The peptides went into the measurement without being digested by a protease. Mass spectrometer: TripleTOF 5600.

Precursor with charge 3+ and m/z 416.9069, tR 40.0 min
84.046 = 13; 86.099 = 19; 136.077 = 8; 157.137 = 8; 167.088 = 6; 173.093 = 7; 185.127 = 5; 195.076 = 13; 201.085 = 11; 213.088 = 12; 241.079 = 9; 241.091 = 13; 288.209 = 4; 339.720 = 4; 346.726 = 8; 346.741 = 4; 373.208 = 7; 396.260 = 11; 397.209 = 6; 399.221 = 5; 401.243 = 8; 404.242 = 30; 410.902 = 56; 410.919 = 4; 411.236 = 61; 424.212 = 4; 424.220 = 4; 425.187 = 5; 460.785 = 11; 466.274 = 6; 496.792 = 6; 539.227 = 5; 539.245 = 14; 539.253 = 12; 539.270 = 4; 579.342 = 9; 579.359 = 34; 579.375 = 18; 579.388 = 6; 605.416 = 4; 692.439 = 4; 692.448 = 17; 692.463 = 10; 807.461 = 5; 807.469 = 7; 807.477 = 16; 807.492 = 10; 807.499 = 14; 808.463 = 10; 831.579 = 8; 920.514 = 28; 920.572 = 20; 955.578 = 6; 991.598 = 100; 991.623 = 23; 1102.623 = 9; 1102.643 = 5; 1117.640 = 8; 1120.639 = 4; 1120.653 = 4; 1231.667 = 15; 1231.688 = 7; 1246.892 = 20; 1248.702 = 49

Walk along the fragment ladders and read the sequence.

The precursor at m/z 416.9069 with charge 3+ has a neutral mass of 1247.699 Da.

The y-ion series, read from the C-terminus, with a start of 19.018 (water plus a proton):
y? 579.359: +560.341 = residues left unassigned
y? 692.448: +113.089 = L/I
y? 807.469: +115.021 = D
y? 920.572: +113.103 = L/I
y? 991.598: +71.026 = A
y? 1120.639: +129.041 = E
Final y -> MH+: 128.07 = Q

Result: QEALDL[560.341 Da], incomplete where a mass is shown. Mass does not tell L from I, so L stands for either.

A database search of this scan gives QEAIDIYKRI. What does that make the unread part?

560.341 = YKRI (calculated 560.343)
Calculated mass 1247.687 Da; observed 1247.699 Da.

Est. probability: 0.99
Labelled peaks: 991.598 (y8+); 411.236 (p-H2O+++ 13C); 410.902 (p-H2O+++); 1248.702 (p+); 579.359 (y4+); 404.242 (y6++); 920.572 (y7+); 86.099 (immonium L/I); 692.448 (y5+); 539.245 (b5-H2O+); 84.046 (immonium E-H2O); 460.785 (y7++); 1102.623 (y9-H2O+); 241.079 (b2-NH3+); 136.077 (immonium Y); 346.726 (y5++); 807.469 (y6+); 424.220 (b4-H2O+); 1120.639 (y9+)